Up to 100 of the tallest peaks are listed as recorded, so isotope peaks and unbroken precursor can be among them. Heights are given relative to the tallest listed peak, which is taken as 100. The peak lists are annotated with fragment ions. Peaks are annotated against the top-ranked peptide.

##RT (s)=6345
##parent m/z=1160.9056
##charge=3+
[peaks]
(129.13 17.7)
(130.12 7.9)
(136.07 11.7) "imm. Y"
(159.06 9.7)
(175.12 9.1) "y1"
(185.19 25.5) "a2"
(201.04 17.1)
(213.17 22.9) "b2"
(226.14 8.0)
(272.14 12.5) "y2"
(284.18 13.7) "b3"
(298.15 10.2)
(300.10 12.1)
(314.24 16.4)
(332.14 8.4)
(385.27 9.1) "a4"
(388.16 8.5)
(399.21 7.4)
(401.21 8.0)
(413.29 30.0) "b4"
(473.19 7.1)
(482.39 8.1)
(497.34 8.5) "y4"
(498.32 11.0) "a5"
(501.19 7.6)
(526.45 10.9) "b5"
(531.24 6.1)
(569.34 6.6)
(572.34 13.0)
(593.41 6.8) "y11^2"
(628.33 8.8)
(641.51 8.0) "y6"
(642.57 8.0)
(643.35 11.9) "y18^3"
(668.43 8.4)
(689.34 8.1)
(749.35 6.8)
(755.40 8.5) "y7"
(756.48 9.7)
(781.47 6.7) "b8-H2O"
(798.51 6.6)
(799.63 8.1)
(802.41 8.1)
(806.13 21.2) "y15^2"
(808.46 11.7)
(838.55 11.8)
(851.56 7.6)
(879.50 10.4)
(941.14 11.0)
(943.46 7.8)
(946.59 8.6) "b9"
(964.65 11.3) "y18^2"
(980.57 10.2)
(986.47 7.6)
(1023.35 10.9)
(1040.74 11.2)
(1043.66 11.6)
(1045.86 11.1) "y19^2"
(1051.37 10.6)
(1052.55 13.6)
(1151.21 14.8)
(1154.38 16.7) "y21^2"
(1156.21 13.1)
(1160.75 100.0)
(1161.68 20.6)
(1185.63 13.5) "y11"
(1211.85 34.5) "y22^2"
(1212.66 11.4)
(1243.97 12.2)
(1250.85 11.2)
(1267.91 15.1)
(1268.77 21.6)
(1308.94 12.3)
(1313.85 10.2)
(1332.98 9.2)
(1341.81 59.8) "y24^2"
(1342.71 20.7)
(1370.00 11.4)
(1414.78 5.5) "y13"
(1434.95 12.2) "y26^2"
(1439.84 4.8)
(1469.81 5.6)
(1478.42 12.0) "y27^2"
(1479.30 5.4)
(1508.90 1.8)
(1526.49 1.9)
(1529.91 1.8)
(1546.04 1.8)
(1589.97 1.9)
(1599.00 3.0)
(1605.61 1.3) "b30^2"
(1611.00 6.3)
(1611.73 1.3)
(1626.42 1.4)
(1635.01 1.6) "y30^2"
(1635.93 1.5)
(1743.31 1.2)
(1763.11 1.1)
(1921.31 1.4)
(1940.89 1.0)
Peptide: LVAEISSVFLDCLYTTDPVTQGNQMNGSPKPR
Assignment confidence: 0.99
Also possible: none found
PTMs: none
Formula: C151H242N40O50S2
Protein match: Sphingosine-1-phosphate lyase 1 (Sgpl1, Q8R0X7)
Position in protein: 537-568
Protein's organism: Mus musculus
Stretches of unproven order: L1-V2, S7-V8, C12-L13, T15-D17, P18-V19, T20-Q21, G22-M25, G27-S28, P29-K30

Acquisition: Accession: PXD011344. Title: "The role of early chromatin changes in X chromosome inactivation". The analysed material came from Mus musculus. Recorded for this sample: strain: TX1072 female embryonic stem cell line or derived clone; material: embryonic stem cell nuclear extract; extract: anti-FLAG immunoprecipitation, on-bead digest. Protein cleavage by trypsin. Measured on Orbitrap Fusion (HCD). Expect fragment mass errors of up to 0.5 m/z.